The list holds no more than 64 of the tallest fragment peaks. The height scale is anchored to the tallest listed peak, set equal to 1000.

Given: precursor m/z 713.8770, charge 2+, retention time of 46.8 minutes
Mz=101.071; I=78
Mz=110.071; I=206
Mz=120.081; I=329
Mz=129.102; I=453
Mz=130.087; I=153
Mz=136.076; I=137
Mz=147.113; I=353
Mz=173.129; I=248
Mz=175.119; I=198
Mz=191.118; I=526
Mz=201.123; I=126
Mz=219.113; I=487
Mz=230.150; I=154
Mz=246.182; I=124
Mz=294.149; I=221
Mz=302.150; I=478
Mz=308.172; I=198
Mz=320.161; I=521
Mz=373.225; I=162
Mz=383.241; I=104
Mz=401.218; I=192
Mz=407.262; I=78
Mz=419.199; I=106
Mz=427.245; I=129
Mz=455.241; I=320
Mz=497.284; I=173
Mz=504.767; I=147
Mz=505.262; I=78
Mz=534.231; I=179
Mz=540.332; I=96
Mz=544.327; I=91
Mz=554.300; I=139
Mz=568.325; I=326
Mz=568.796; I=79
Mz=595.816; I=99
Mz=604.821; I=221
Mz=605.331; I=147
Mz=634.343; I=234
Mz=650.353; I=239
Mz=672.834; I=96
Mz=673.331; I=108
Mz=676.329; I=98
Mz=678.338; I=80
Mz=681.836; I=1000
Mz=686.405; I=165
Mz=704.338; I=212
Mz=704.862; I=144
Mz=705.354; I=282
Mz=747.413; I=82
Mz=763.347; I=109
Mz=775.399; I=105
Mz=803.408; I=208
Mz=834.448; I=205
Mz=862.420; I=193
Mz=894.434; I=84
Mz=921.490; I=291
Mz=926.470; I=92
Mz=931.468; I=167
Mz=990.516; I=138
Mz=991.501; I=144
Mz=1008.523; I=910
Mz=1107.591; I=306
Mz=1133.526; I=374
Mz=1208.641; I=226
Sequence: AFTVSSSLHNHVK [confident]
PTMs: none
Calculated mass: 1425.7365 Da
Error: +2.1 ppm
Bond coverage: 9 of 12
Protein match: Zinc finger protein 121 (ZNF121, P58317)
Position in protein: 292-304
Measured neutral mass: 1425.739 Da
Identified fragments:
  110.071 Imm-H
  120.081 Imm-F
  129.102 y1-H2O
  130.087 y1-NH3
  147.113 y1
  173.129 int TV-CO
  191.118 a2
  201.123 int TV
  219.113 b2
  246.182 y2
  302.150 b3-H2O
  320.161 b3
  383.241 y3
  401.218 b4-H2O
  497.284 y4
  504.767 y9^2
  554.300 y10^2
  595.816 y11-H2O^2
  604.821 y11^2
  634.343 y5
  775.399 b8-H2O
  921.490 y8
  990.516 y9-H2O
  991.501 y9-NH3
  1008.523 y9
  1107.591 y10
  1208.641 y11

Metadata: Material from Homo sapiens was analysed. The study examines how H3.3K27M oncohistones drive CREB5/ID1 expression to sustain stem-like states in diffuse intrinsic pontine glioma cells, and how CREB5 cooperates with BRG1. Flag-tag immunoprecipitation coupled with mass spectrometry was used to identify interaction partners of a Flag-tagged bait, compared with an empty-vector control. Experimental condition: material: anti-Flag immunoprecipitate from whole-cell lysate; extract: Flag affinity pull-down, SDS-PAGE gel bands. The peptides result from digestion with trypsin. Instrument and fragmentation method: Q Exactive HF, HCD.